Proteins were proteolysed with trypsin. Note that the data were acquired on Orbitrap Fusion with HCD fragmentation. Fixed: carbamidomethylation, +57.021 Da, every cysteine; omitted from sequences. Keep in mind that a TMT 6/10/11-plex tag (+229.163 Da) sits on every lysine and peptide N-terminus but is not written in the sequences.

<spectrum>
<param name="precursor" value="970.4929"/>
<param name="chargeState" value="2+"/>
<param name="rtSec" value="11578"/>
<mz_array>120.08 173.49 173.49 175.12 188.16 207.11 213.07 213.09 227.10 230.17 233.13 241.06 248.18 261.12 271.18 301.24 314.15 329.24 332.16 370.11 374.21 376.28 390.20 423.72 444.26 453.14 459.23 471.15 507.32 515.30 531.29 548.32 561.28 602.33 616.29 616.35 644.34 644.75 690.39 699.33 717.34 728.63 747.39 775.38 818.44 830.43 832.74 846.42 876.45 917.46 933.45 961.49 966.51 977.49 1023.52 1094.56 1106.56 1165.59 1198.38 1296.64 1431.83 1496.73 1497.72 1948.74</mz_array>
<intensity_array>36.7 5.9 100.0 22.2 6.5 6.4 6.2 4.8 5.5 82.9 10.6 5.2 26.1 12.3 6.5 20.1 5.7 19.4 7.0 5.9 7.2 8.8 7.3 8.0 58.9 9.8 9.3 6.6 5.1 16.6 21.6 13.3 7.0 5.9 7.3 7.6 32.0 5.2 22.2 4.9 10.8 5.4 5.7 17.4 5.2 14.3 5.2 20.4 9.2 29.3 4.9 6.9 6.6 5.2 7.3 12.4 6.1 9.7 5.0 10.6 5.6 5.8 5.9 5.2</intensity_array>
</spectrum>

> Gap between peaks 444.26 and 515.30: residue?
Observed 71.04, residue mass 71.04, matched to alanine (A).

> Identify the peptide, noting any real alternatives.
VDAEMAAFGEAAPYLR, probability 0.99

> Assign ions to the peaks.
mz,ion
175.12,y1
548.32,y4
690.39,y6
876.45,y8
1023.52,y9
1094.56,y10
1165.59,y11
1296.64,y12
1496.73,y14
329.24,b1
444.26,b2
515.30,b3
644.34,b4
775.38,b5
846.42,b6
917.46,b7
271.18,y2-NH3
531.29,y4-NH3
602.33,y5-NH3
301.24,a1
616.35,a4
747.39,a5
961.49,prec-H2O²⁺
233.13,internal PY-CO
261.12,internal PY
332.16,internal APY
374.21,internal PYL
120.08,imm. F
230.17,cleaved tag

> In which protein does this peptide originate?
Myosin-7 (MYH7, P79293), residues 2 to 17; number of other genes with the same peptide: 16.

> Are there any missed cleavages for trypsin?
No site was missed.

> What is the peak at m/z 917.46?
The peak at m/z 917.46 is the ion b7, which here means the first 7 residues (VDAEMAA), charge 1+.